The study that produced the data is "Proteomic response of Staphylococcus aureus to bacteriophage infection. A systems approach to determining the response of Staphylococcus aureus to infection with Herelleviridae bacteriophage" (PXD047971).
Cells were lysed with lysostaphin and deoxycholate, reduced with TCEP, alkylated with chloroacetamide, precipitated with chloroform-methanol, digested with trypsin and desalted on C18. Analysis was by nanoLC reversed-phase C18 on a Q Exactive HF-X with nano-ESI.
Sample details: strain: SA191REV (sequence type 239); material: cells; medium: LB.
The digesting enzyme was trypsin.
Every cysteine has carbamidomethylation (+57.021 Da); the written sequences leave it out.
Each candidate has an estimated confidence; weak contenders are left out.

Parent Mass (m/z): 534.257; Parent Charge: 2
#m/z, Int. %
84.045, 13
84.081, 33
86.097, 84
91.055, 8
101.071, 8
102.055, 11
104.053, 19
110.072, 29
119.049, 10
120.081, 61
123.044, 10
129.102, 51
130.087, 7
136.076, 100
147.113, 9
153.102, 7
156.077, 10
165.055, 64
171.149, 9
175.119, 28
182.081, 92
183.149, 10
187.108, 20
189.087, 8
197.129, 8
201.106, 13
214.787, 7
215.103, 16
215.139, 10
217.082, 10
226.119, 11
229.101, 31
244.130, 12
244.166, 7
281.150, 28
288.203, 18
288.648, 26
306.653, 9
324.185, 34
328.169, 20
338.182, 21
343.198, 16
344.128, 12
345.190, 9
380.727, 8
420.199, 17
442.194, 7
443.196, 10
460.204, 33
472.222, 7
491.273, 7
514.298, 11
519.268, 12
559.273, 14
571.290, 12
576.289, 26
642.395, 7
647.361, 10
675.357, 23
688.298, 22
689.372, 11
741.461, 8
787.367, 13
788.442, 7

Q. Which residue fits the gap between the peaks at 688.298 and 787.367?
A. The peaks are 99.069 apart, matching valine (V) with residue mass 99.068.

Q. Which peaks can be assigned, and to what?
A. 182.081 = y1, 281.150 = y2, 217.082 = b2, 460.204 = b4, 688.298 = b6, 787.367 = b7, 442.194 = b4-H2O, 189.087 = a2, 328.169 = int. PMV, 344.128 = int. DPM, 443.196 = int. DPMV, 472.222 = int. KDPM, 84.045 = immonium E-H2O, 84.081 = immonium K-NH3, 102.055 = immonium E, 104.053 = immonium M, 136.076 = immonium Y

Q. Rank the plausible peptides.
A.
- SEKDPMVVY [99%]

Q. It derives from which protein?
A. Probable quinol oxidase subunit 2 (qoxA, Q99V36), residues 114 to 122.